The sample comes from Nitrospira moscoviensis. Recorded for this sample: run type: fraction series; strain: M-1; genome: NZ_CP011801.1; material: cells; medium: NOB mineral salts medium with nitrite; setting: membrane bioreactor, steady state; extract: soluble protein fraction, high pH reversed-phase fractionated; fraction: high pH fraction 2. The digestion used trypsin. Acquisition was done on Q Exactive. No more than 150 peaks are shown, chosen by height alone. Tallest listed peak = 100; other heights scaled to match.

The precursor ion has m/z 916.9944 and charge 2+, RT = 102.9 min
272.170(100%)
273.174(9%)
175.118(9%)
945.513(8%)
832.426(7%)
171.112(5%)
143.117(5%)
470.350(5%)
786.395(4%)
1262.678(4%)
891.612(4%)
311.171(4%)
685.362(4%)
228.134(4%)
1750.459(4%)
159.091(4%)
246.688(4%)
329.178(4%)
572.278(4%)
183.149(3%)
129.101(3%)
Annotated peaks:
272.17 → y2
273.17 → y2 isotope
175.12 → y1
945.51 → y9
832.43 → y8
171.11 → b2
143.12 → a2
1262.68 → y12
685.36 → y7
228.13 → internal-GLG
329.18 → internal-GLGT
572.28 → y6
Sequence: IGLGTEGFILFLGGADPR
Estimated confidence: highly likely, 90%
Modifications: none; Intensity explained: 82%; Backbone bonds with an ion: 8 of 17; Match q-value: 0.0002; Protein: Putative Mannosyltransferase (NITMOv2_3519, A0A0K2GG51); Residues the ladder does not order: I1-G2, L3-E6, G7-I9, G13-D16